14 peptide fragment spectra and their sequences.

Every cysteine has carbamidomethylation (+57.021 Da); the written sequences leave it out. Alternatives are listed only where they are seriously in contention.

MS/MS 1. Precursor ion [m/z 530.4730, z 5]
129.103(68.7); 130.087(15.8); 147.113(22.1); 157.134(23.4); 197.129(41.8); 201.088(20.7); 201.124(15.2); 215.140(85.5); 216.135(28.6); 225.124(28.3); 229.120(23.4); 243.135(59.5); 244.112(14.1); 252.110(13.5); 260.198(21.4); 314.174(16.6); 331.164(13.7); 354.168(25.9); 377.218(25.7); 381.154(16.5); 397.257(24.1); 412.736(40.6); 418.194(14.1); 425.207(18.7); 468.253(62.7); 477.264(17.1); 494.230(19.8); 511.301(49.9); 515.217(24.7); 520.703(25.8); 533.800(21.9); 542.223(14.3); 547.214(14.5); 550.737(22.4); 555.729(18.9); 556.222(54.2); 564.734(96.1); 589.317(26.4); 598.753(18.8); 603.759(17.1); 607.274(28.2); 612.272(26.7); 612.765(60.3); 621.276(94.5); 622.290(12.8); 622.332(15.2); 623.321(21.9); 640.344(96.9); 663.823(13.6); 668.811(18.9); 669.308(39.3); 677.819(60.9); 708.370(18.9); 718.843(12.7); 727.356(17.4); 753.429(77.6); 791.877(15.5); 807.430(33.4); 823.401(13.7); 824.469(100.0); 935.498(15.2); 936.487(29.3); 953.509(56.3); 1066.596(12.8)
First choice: SKDSNDGSEHALLVELEALENHLK (very high, 99%)
Calculated mass: 2647.3089 Da
Precursor mass error: +7.4 ppm
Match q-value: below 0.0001
Protein's organism: Arabidopsis thaliana
Neutral mass: 2647.329 Da
Peak annotations: 129.10 y1-H2O; 130.09 y1-NH3; 147.11 y1; 201.09 b4-NH3²⁺; 201.12 VE-CO internal; 215.14 EL-CO internal; 216.14 b2; 225.12 EL-H2O internal; 229.12 VE internal; 243.14 EL internal; 252.11 NH internal; 260.20 y2; 314.17 LEA internal; 331.16 b3; 377.22 y6²⁺; 381.15 ENH internal; 397.26 y3; 412.74 y7²⁺; 418.19 b4; 468.25 y8-H2O²⁺; 511.30 y4; 515.22 b5-NH3; 520.70 b10-NH3²⁺; 533.80 y9²⁺; 555.73 b11-H2O²⁺; 556.22 b11-NH3²⁺; 564.73 b11²⁺; 589.32 y10-H2O²⁺; 612.27 b12-H2O²⁺; 612.77 b12-NH3²⁺; 621.28 b12²⁺; 622.33 y5-H2O; 623.32 y5-NH3; 640.34 y5; 668.81 b13-H2O²⁺; 669.31 b13-NH3²⁺; 677.82 b13²⁺; 718.84 b14-NH3²⁺; 727.36 b14²⁺; 753.43 y6; 791.88 b15²⁺; 824.47 y7; 935.50 y8-H2O; 936.49 y8-NH3; 953.51 y8; 1066.60 y9

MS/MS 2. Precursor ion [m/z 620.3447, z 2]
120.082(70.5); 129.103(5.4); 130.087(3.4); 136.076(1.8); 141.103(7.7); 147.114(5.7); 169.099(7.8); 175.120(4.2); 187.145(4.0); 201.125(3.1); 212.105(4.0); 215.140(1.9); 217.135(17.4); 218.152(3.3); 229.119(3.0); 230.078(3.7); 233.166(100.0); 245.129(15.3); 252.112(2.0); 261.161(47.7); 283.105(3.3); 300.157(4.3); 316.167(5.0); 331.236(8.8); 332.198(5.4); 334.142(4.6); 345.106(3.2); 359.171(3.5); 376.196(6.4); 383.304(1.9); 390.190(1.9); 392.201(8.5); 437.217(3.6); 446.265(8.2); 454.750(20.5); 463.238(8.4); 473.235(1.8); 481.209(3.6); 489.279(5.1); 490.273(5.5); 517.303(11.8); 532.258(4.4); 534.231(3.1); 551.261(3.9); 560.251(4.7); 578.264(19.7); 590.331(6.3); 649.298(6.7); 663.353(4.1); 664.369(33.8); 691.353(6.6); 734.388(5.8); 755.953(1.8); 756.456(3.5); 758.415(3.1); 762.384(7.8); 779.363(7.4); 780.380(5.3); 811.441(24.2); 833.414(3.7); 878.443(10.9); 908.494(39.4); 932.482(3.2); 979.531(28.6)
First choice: FIAPFFADLAK (very high, 99%)
Calculated mass: 1238.6699 Da
Precursor mass error: +4.0 ppm
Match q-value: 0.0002
Neutral mass: 1238.675 Da
Peak annotations: 120.08 Imm-F; 129.10 y1-H2O; 130.09 y1-NH3; 141.10 AP-CO internal; 147.11 y1; 169.10 AP internal; 201.13 y2-NH3; 217.14 PF-CO internal; 218.15 y2; 229.12 DL internal; 233.17 a2; 245.13 PF internal; 261.16 b2; 300.16 ADL internal; 316.17 APF internal; 331.24 y3; 332.20 b3; 334.14 FAD internal; 392.20 PFF internal; 446.27 y4; 454.75 y8²⁺; 463.24 APFF internal; 481.21 FFAD internal; 490.27 y9²⁺; 517.30 y5; 578.26 PFFAD internal; 664.37 y6; 691.35 PFFADL internal; 811.44 y7; 908.49 y8; 979.53 y9

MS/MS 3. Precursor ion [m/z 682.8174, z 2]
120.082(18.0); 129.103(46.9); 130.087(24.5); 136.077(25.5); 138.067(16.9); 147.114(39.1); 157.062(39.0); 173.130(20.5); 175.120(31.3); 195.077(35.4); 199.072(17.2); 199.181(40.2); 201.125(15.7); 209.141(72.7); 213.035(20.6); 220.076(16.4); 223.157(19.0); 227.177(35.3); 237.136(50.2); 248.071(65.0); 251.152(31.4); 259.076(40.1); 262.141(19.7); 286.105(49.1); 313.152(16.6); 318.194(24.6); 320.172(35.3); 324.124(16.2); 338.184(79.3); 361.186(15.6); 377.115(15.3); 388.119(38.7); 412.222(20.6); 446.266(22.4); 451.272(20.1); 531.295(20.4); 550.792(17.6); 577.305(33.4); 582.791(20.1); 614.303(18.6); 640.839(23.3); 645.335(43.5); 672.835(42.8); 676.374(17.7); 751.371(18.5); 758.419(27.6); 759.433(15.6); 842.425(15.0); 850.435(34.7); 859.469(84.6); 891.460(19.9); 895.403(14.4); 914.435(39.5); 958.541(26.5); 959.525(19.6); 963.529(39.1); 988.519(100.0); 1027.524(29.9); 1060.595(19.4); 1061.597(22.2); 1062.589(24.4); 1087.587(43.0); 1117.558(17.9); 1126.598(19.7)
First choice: SCEPSQVMALDK (very high, 99%)
Calculated mass: 1363.6112 Da
Precursor mass error: +6.6 ppm
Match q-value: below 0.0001
Neutral mass: 1363.620 Da
Peak annotations: 129.10 y1-H2O; 130.09 y1-NH3; 147.11 y1; 220.08 a2; 248.07 b2; 262.14 y2; 377.12 b3; 446.27 y4; 577.31 y5; 676.37 y6; 891.46 y8; 988.52 y9; 1117.56 y10

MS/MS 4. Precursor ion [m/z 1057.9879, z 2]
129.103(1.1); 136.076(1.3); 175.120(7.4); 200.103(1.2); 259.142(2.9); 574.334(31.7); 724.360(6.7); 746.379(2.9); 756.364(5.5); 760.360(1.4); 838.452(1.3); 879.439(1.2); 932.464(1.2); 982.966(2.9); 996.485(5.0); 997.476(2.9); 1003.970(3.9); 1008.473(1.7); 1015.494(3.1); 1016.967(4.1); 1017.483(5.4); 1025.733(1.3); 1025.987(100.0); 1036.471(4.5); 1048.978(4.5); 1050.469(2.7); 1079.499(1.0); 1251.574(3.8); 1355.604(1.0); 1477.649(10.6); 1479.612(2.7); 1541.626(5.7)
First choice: AQTSTDRFEM[Oxidation]WGDGLQTR (high, 90%)
Calculated mass: 2113.9487 Da
Precursor mass error: +5.9 ppm
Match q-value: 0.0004
Protein's organism: Arabidopsis thaliana
Neutral mass: 2113.961 Da
Peak annotations: 175.12 y1; 200.10 b2; 259.14 y2-NH3; 574.33 y5; 724.36 y12-CH4SO²⁺; 746.38 y7; 756.36 y12²⁺; 760.36 b7; 932.46 y8; 1008.47 a9; 1015.49 y9-CH4SO; 1025.99 prec-CH4SO²⁺; 1036.47 b9; 1048.98 prec-H2O²⁺; 1079.50 y9; 1355.60 y11; 1541.63 b13

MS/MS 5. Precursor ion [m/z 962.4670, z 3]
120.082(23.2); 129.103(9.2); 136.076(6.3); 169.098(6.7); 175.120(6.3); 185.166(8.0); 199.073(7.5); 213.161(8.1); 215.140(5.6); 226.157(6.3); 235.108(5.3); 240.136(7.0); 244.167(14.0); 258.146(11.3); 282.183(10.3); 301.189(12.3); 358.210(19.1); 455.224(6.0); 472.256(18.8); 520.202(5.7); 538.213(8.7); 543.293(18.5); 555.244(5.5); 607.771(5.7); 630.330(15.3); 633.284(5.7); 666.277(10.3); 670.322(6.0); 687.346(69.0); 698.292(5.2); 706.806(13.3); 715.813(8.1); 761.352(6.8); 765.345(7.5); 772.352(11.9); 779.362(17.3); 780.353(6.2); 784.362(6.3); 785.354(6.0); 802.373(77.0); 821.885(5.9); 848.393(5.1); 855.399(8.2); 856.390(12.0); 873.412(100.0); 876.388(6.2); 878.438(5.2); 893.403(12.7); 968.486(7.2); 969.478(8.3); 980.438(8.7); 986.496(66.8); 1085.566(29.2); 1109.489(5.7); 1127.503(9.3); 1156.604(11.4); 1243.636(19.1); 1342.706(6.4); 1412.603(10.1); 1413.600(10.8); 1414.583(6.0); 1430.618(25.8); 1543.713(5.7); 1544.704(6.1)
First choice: FSSTDQLNSFSSEIVSAVLADGSANGGPK (very high, 99%)
Calculated mass: 2884.3727 Da
Precursor mass error: +2.3 ppm
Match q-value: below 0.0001
Neutral mass: 2884.379 Da
Peak annotations: 120.08 Imm-F; 129.10 y1-H2O; 185.17 IV-CO internal; 213.16 IV internal; 226.16 y2-H2O; 235.11 b2; 240.14 VSA-H2O internal; 244.17 y2; 258.15 VSA internal; 301.19 y3; 358.21 y4; 455.22 y5-NH3; 472.26 y5; 520.20 b5-H2O; 538.21 b5; 543.29 y6; 630.33 y7; 666.28 b6; 670.32 y8-NH3; 687.35 y8; 761.35 b7-H2O; 779.36 b7; 784.36 y9-H2O; 785.35 y9-NH3; 802.37 y9; 855.40 y10-H2O; 856.39 y10-NH3; 873.41 y10; 893.40 b8; 968.49 y11-H2O; 969.48 y11-NH3; 980.44 b9; 986.50 y11; 1085.57 y12; 1109.49 b10-H2O; 1127.50 b10; 1156.60 y13; 1243.64 y14; 1342.71 y15; 1412.60 b13-H2O; 1413.60 b13-NH3; 1430.62 b13; 1543.71 b14; 1544.70 b14+i

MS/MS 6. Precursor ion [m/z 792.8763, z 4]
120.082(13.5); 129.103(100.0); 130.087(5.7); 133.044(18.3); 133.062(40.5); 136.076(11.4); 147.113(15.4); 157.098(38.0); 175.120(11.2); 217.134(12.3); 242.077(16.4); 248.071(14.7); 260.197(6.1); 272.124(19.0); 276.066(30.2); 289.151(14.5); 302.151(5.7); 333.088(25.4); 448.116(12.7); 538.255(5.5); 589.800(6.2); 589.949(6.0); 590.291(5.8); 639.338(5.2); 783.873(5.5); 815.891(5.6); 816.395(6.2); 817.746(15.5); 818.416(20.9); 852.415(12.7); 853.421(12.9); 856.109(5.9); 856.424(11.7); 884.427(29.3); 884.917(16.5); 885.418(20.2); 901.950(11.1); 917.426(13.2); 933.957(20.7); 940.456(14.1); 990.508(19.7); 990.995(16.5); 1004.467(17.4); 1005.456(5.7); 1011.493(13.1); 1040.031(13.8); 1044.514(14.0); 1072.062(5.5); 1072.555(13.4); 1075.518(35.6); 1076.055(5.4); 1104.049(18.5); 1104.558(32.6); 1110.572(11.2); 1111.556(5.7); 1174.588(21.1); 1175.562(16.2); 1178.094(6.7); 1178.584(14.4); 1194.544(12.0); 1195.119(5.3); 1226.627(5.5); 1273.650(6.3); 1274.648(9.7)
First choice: GVDCGDGGPFGAVIVHNNEVVASCHNM[Oxidation]VLK (very high, 99%)
Calculated mass: 3167.4587 Da
Precursor mass error: +5.5 ppm
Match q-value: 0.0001
Protein's organism: Arabidopsis thaliana
Neutral mass: 3167.476 Da
Peak annotations: 120.08 Imm-F; 129.10 a2; 130.09 y1-NH3; 133.04 Imm-C(cam); 147.11 y1; 157.10 b2; 248.07 SC internal; 260.20 y2; 272.12 b3; 276.07 DC internal; 302.15 GPF internal; 333.09 DCG internal; 448.12 DCGD internal; 538.26 y9²⁺; 589.95 y15³⁺; 815.89 y14²⁺; 816.40 y14²⁺+i; 817.75 y22³⁺; 852.42 y15-CH4SO²⁺; 884.43 y15²⁺; 901.95 y16-CH4SO²⁺; 917.43 y7; 933.96 y16²⁺; 990.51 y17²⁺; 1004.47 y8; 1040.03 y18²⁺; 1072.06 y20-CH4SO²⁺; 1072.56 y20-CH4SO²⁺+i; 1075.52 y9; 1104.05 y20²⁺; 1104.56 y20²⁺+i; 1110.57 y10-CH4SO; 1174.59 y10; 1273.65 y11; 1274.65 y24-NH3²⁺

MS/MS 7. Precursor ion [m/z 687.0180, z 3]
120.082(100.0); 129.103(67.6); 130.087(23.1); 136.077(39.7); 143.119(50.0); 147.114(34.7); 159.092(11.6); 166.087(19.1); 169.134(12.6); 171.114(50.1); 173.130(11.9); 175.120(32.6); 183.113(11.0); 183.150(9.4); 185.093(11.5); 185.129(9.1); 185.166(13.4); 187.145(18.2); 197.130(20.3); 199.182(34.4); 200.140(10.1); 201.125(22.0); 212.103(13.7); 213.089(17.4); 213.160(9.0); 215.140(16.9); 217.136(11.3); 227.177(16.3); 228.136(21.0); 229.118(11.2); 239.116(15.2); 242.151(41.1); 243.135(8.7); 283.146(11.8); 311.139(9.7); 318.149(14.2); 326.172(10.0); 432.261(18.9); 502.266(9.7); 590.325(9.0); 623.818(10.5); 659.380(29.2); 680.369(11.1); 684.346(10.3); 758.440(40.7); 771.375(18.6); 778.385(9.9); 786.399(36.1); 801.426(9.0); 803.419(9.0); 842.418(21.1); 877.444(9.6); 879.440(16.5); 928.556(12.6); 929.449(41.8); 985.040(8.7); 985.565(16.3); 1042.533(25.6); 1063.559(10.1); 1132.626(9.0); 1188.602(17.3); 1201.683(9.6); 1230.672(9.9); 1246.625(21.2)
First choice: GLAVM[Oxidation]PDLGFLSASHDGSIR (very high, 99%)
Calculated mass: 2058.0204 Da
Precursor mass error: +5.7 ppm
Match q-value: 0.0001
Neutral mass: 2058.032 Da
Peak annotations: 120.08 Imm-F; 143.12 a2; 171.11 b2; 175.12 y1; 242.15 b3; 318.15 AVM[Oxidation] internal; 326.17 PDL internal; 432.26 y4; 623.82 y12²⁺; 684.35 y6; 771.38 y7; 786.40 y15²⁺; 842.42 y8; 929.45 y9; 1042.53 y10; 1246.63 y12

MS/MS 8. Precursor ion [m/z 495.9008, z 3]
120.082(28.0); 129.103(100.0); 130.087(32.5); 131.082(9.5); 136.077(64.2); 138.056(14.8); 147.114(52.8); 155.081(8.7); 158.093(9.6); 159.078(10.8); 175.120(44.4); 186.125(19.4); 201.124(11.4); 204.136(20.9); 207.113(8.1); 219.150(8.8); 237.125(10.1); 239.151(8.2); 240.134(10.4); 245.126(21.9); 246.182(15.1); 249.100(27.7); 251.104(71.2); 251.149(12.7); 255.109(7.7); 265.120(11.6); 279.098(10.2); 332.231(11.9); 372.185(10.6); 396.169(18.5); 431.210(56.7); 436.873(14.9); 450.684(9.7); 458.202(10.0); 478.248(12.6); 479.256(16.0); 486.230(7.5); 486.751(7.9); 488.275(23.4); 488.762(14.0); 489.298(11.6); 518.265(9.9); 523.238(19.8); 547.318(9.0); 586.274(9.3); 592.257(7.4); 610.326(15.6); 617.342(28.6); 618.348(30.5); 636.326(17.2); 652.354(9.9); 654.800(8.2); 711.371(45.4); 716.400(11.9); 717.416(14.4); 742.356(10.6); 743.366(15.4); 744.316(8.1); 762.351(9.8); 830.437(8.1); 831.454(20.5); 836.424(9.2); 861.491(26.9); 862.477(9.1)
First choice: LHDRNETM[Oxidation]YYK (high, 90%)
Calculated mass: 1484.6718 Da
Precursor mass error: +5.9 ppm
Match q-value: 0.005
Protein's organism: Arabidopsis thaliana
Neutral mass: 1484.681 Da
Peak annotations: 129.10 y1-H2O; 130.09 y1-NH3; 136.08 Imm-Y; 147.11 y1; 237.13 y3²⁺; 251.15 b2; 458.20 y10³⁺; 636.33 b5

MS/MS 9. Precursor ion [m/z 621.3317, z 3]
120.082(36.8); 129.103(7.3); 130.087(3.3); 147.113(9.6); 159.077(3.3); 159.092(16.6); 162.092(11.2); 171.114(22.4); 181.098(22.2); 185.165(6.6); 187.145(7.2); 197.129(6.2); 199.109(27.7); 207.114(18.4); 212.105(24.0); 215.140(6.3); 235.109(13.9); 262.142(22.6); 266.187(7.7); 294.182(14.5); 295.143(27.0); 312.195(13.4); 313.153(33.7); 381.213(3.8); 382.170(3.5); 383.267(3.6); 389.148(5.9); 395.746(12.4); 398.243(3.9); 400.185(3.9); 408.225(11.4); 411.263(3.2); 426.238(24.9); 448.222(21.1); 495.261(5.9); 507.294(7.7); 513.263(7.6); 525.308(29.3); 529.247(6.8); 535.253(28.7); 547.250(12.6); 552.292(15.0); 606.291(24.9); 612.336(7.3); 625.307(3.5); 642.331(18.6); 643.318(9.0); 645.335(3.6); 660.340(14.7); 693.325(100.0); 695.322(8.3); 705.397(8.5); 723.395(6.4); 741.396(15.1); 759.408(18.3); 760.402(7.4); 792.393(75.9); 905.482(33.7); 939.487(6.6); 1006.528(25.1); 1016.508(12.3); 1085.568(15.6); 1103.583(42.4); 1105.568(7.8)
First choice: FSPNTLVPTIVSASWDK (very high, 99%)
Calculated mass: 1860.9622 Da
Precursor mass error: +6.0 ppm
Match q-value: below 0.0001
Neutral mass: 1860.973 Da
Peak annotations: 120.08 Imm-F; 129.10 y1-H2O; 130.09 y1-NH3; 147.11 y1; 159.08 SA internal; 159.09 Imm-W; 171.11 PT-CO internal; 181.10 PT-H2O internal; 187.15 TL-CO internal; 197.13 VP internal; 199.11 PT internal; 207.11 a2; 212.11 PN internal; 215.14 TL internal; 235.11 b2; 262.14 y2; 294.18 PTI-H2O internal; 295.14 PNT-H2O internal; 312.20 PTI internal; 313.15 PNT internal; 389.15 SWD internal; 400.19 SPNT internal; 411.26 TLVP internal; 426.24 PNTL internal; 448.22 y3; 525.31 PNTLV internal; 529.25 b5-H2O; 535.25 y4; 547.25 b5; 552.29 y10²⁺; 606.29 y5; 642.33 b6-H2O; 643.32 b6-NH3; 660.34 b6; 693.33 y6; 741.40 b7-H2O; 759.41 b7; 792.39 y7; 905.48 y8; 1006.53 y9; 1085.57 y10-H2O; 1103.58 y10

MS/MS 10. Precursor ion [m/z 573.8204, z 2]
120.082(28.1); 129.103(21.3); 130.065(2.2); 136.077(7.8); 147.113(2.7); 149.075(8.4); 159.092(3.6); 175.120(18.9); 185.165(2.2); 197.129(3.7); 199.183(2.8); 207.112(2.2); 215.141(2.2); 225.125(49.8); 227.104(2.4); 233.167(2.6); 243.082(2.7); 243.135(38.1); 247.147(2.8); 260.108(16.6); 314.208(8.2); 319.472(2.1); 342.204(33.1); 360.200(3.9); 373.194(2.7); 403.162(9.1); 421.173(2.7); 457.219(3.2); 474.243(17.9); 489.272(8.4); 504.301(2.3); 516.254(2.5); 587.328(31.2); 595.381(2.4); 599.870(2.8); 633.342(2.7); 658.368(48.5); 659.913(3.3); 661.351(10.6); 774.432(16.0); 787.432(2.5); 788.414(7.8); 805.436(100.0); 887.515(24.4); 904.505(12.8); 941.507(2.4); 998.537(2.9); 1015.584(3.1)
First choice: [Acetyl]-SLVFAINGQR (very high, 99%)
Calculated mass: 1145.6193 Da
Precursor mass error: +6.0 ppm
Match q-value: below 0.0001
Neutral mass: 1145.626 Da
Peak annotations: 120.08 Imm-F; 175.12 y1; 215.14 a2; 225.13 b2-H2O; 243.14 b2; 247.15 VF internal; 314.21 a3; 342.20 b3; 360.20 y3; 457.22 y4-NH3; 474.24 y4; 489.27 b4; 587.33 y5; 658.37 y6; 787.43 b7; 788.41 y7-NH3; 805.44 y7; 904.51 y8

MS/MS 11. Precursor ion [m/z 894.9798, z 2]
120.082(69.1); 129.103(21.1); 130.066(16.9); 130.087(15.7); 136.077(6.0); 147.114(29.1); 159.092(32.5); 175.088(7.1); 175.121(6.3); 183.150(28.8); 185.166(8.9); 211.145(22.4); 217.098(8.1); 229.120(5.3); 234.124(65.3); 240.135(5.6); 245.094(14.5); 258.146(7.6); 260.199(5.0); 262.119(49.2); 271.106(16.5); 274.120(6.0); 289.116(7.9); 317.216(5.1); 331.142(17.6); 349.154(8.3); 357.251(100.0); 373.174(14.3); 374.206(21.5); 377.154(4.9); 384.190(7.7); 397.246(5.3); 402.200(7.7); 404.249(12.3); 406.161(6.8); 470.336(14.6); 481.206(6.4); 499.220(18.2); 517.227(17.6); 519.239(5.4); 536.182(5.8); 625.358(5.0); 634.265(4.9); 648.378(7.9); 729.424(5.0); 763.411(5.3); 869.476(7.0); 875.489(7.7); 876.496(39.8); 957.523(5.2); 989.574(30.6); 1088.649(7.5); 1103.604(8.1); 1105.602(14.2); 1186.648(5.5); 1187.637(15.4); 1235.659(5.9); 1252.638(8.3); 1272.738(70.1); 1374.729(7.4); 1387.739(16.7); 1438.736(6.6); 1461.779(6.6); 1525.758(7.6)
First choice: SGSGLDPSVILDMISVAK (very high, 99%)
Calculated mass: 1787.9339 Da
Precursor mass error: +6.2 ppm
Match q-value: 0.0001
Neutral mass: 1787.945 Da
Peak annotations: 129.10 y1-H2O; 130.09 y1-NH3; 147.11 y1; 240.14 SGL-H2O internal; 258.15 SGL internal; 271.11 b4-H2O; 289.12 b4; 317.22 y3; 373.17 SGLD internal; 374.21 a5; 384.19 b5-H2O; 397.25 PSVI internal; 402.20 b5; 404.25 y4; 499.22 b6-H2O; 517.23 b6; 625.36 PSVILD internal; 648.38 y6; 763.41 y7; 876.50 y8; 989.57 y9; 1088.65 y10; 1272.74 y12; 1387.74 y13

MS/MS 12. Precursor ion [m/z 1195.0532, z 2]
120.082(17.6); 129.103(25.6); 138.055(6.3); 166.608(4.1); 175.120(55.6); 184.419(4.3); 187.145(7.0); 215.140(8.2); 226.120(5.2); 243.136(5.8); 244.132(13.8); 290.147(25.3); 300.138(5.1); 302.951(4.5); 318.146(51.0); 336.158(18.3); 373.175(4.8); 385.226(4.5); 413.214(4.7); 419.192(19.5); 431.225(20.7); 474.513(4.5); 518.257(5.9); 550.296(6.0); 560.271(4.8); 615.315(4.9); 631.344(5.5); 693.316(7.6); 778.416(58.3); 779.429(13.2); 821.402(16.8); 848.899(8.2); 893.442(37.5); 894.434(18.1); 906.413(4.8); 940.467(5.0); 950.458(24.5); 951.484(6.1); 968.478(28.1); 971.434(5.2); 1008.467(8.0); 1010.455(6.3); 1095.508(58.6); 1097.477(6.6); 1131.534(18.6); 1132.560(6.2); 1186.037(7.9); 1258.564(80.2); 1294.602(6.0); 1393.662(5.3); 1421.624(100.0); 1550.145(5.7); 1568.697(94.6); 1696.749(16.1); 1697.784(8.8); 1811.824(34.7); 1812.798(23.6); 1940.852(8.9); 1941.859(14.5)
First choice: FSTLEDKFYYSDDFLVEDR (very high, 99%)
Calculated mass: 2388.0798 Da
Precursor mass error: +5.1 ppm
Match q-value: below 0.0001
Neutral mass: 2388.092 Da
Peak annotations: 120.08 Imm-F; 175.12 y1; 187.15 TL-CO internal; 215.14 TL internal; 243.14 LE internal; 244.13 DK internal; 290.15 y2; 318.15 b3-H2O; 336.16 b3; 373.18 EDK internal; 419.19 y3; 431.23 b4-H2O; 518.26 y4; 560.27 b5-H2O; 631.34 y5; 693.32 b6; 778.42 y6; 821.40 b7; 848.90 y13²⁺; 893.44 y7; 906.41 y14²⁺; 950.46 b8-H2O; 968.48 b8; 1008.47 y8; 1095.51 y9; 1131.53 b9; 1186.04 prec-H2O²⁺; 1258.56 y10; 1294.60 b10; 1421.62 y11; 1568.70 y12; 1811.82 y14; 1940.85 y15; 1941.86 y15+i

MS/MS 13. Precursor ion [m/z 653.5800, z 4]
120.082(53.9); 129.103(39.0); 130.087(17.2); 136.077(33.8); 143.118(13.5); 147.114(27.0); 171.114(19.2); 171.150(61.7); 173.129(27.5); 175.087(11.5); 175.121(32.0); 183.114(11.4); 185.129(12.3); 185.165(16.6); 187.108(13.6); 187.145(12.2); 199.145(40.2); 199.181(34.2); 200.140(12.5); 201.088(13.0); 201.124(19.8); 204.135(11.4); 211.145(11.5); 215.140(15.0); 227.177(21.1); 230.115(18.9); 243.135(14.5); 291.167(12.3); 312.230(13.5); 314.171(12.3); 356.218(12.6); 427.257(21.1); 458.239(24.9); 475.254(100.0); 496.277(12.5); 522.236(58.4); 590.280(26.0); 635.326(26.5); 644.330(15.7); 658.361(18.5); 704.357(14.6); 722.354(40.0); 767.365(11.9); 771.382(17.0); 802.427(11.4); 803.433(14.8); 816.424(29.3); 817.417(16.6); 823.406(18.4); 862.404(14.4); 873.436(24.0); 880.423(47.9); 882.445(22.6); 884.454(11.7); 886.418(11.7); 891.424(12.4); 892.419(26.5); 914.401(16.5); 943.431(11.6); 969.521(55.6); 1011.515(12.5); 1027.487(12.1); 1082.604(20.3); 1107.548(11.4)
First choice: IIEALSVDGASGQHIESSNIDPSSGK (high, 90%)
Calculated mass: 2610.2773 Da
Precursor mass error: +5.2 ppm
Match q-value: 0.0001
Protein's organism: Arabidopsis thaliana
Neutral mass: 2610.291 Da
Peak annotations: 129.10 y1-H2O; 130.09 y1-NH3; 147.11 y1; 187.11 y2-NH3; 199.18 a2; 204.14 y2; 227.18 b2; 291.17 y3; 314.17 IEA internal; 356.22 b3; 427.26 b4; 475.25 y5; 590.28 y6; 817.42 y8; 886.42 y9-H2O; 943.43 y19²⁺; 969.52 b10; 1011.52 b20²⁺; 1027.49 y21-H2O²⁺

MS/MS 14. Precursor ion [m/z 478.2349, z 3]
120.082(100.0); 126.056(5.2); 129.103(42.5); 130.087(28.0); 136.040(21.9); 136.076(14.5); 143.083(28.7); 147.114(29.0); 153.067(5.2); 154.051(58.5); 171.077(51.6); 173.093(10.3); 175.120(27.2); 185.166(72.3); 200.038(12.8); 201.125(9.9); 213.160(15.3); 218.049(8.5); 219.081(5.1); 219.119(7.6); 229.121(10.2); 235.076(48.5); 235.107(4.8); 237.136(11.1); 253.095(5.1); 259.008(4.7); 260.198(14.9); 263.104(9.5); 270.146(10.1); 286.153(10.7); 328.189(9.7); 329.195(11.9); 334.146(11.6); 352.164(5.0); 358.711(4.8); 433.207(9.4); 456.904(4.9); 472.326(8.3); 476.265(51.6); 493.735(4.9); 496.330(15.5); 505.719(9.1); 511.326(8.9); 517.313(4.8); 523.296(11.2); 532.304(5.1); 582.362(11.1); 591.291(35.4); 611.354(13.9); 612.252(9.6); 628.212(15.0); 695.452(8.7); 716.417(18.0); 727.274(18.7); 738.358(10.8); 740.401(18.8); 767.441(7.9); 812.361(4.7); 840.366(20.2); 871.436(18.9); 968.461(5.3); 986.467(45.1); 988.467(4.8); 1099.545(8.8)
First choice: SM[Oxidation]VIDMEDHVLK (very high, 99%)
Calculated mass: 1431.6738 Da
Precursor mass error: +6.3 ppm
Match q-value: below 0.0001
Neutral mass: 1431.683 Da
Peak annotations: 129.10 y1-H2O; 130.09 y1-NH3; 147.11 y1; 171.08 b2-CH4SO; 235.08 b2; 260.20 y2; 270.15 b3-CH4SO; 328.19 VID internal; 334.15 b3; 352.16 DHV internal; 456.90 prec-CH4SO³⁺; 493.74 y8²⁺; 496.33 y4; 591.29 y10-NH3²⁺; 611.35 y5; 740.40 y6; 871.44 y7; 968.46 y8-H2O; 986.47 y8; 1099.55 y9

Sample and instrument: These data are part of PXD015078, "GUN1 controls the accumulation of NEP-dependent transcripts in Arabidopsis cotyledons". The sample was sourced from Arabidopsis thaliana. Enzyme used for proteolysis: trypsin. Analysis was carried out on Q Exactive.